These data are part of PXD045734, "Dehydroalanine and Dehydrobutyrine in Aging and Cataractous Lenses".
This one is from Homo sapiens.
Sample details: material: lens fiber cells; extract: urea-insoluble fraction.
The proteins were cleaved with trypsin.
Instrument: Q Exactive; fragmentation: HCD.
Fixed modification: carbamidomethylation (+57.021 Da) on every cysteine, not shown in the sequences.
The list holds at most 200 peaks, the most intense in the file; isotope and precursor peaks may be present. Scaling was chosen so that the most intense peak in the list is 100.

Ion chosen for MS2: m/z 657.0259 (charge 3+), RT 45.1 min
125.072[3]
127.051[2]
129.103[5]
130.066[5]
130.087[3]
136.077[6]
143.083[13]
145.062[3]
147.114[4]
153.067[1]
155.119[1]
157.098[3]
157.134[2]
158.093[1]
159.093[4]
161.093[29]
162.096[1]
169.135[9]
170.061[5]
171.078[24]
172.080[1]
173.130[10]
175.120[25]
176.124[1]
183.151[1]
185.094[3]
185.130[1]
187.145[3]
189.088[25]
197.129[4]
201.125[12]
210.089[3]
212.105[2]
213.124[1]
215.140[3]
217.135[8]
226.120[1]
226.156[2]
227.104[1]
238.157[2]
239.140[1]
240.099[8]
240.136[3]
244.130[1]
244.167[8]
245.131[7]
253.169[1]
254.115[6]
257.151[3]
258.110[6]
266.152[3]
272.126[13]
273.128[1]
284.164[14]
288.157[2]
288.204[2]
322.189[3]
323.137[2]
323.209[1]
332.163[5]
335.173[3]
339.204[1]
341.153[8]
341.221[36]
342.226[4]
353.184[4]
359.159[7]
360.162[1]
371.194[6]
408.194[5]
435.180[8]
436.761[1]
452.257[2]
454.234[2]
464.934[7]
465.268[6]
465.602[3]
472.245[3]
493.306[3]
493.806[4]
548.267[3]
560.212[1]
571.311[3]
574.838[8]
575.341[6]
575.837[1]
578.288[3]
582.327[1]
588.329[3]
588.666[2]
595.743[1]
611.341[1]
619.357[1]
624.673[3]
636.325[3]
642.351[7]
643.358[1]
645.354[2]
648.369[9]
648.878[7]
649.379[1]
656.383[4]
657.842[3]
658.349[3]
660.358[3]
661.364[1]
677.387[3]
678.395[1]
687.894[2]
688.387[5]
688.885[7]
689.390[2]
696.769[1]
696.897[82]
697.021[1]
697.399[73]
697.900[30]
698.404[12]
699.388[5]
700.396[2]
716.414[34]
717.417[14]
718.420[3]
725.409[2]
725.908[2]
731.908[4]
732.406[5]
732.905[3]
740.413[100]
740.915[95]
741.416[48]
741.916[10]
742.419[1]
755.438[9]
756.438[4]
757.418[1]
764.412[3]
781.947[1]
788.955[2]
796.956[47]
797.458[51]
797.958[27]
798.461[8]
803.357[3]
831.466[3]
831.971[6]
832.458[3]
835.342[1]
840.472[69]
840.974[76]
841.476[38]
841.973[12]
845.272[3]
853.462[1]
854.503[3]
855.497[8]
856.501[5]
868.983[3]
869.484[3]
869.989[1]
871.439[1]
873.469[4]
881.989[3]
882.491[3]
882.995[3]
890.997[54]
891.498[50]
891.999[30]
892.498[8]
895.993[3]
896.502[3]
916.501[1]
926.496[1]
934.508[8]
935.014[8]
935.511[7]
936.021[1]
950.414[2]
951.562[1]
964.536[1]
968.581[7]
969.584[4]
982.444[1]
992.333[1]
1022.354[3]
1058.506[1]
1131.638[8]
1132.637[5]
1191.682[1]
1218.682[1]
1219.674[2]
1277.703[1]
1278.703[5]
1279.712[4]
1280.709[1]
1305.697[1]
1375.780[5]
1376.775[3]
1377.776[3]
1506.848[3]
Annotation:
| m/z | ion |
|---|---|
| 175.120 | y1 +R |
| 288.204 | y2 +L |
| 619.357 | y5 +PSF |
| 716.414 | y6 +P |
| 436.761 | y7++ +R |
| 493.306 | y8++ +L |
| 574.838 | y9++ +Y |
| 648.369 | y10++ +F |
| 696.897 | y11++ +P |
| 740.413 | y12++ +S |
| 796.956 | y13++ +L |
| 840.472 | y14++ +S |
| 890.997 | y15++ +T |
| 934.508 | y16++ +S |
| 189.088 | b2 +TS |
| 158.093 | y1-NH3 |
| 699.388 | y6-NH3 |
| 854.503 | y7-H2O |
| 855.497 | y7-NH3 |
| 968.581 | y8-NH3 |
| 1131.638 | y9-NH3 |
| 1278.703 | y10-NH3 |
| 687.894 | y11-H2O++ |
| 688.387 | y11-NH3++ |
| 731.908 | y12-NH3++ |
| 831.466 | y14-H2O++ |
| 881.989 | y15-H2O++ |
| 171.078 | b2-H2O |
| 272.126 | b3-H2O |
| 359.159 | b4-H2O |
| 472.245 | b5-H2O |
| 161.093 | a2 |
| 157.098 | int. SP-CO |
| 173.130 | int. SL-CO |
| 185.094 | int. SP |
| 201.125 | int. SL |
| 217.135 | int. PF-CO |
| 245.131 | int. PF |
| 288.157 | int. SLS |
| 332.163 | int. SPF |
| 408.194 | int. PFY |
| 136.077 | immonium Y |
| 162.096 | a2 iso1 |
| 172.080 | b2-H2O iso1 |
| 176.124 | y1 iso1 |
| 273.128 | b3-H2O iso1 |
| 360.162 | b4-H2O iso1 |
| 575.341 | y9++ iso1 |
| 688.885 | y11-NH3++ iso1 |
| 689.390 | y11-NH3++ iso2 |
| 697.399 | y11++ iso1 |
| 697.900 | y11++ iso2 |
| 698.404 | y11++ iso3 |
| 700.396 | y6-NH3 iso1 |
| 717.417 | y6 iso1 |
| 718.420 | y6 iso2 |
| 732.406 | y12-NH3++ iso1 |
| 732.905 | y12-NH3++ iso2 |
| 740.915 | y12++ iso1 |
| 741.416 | y12++ iso2 |
| 741.916 | y12++ iso3 |
| 797.458 | y13++ iso1 |
| 797.958 | y13++ iso2 |
| 798.461 | y13++ iso3 |
| 831.971 | y14-H2O++ iso1 |
| 840.974 | y14++ iso1 |
| 841.476 | y14++ iso2 |
| 841.973 | y14++ iso3 |
| 856.501 | y7-NH3 iso1 |
| 882.491 | y15-H2O++ iso1 |
| 882.995 | y15-H2O++ iso2 |
| 891.498 | y15++ iso1 |
| 891.999 | y15++ iso2 |
| 892.498 | y15++ iso3 |
| 935.014 | y16++ iso1 |
| 935.511 | y16++ iso2 |
| 936.021 | y16++ iso3 |
| 969.584 | y8-NH3 iso1 |
| 1132.637 | y9-NH3 iso1 |
| 1279.712 | y10-NH3 iso1 |
| 1280.709 | y10-NH3 iso2 |
Proposed peptides:
1) TSTSLSPFYLRPPSFLR [0.99]
Modified residues: none | Elemental formula: C92H141N23O25 | Calculated monoisotopic mass: 1968.0469 Da | Explained intensity: 77% | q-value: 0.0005 | Source protein: Alpha-crystallin B chain (CRYAB, P02511) | Protein's organism: Homo sapiens | Neutral mass: 1968.056 Da